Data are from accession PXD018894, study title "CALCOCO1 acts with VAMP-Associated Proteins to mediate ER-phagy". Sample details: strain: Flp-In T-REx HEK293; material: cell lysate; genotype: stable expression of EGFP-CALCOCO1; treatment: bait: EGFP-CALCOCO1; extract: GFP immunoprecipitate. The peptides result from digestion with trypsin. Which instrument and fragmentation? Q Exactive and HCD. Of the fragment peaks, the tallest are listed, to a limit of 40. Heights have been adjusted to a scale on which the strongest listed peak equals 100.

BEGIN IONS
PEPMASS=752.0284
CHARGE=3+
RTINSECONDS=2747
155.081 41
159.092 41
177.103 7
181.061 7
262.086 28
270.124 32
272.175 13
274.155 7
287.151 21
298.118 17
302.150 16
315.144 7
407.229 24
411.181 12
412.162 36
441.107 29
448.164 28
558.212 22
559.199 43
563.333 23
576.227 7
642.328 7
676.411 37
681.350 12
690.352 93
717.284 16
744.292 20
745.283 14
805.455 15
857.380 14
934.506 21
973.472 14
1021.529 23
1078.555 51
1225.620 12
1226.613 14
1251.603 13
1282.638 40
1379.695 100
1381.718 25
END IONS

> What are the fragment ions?
407.229 = y3 +PYK | 563.333 = y4 +R | 676.411 = y5 +I | 805.455 = y6 +E | 934.506 = y7 +E | 1021.529 = y8 +S | 1078.555 = y9 +G | 1225.620 = y10 +F | 1282.638 = y11 +G | 1379.695 = y12 +P | 690.352 = y12^2+ | 315.144 = b2 +QW | 576.227 = b4 +NM(ox) | 681.350 = y12-H2O^2+ | 298.118 = b2-NH3 | 411.181 = b3-H2O | 412.162 = b3-NH3 | 558.212 = b4-H2O | 559.199 = b4-NH3 | 744.292 = b5-H2O | 745.283 = b5-NH3 | 857.380 = b6-H2O | 287.151 = a2 | 155.081 = int PG | 262.086 = int NM(ox) | 302.150 = int PGF | 448.164 = int WNM(ox) | 159.092 = immonium W | 1226.613 = y10 isotope

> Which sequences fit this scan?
{"QWNM(ox)WIPGFGSEEIRPYK": "very strong"}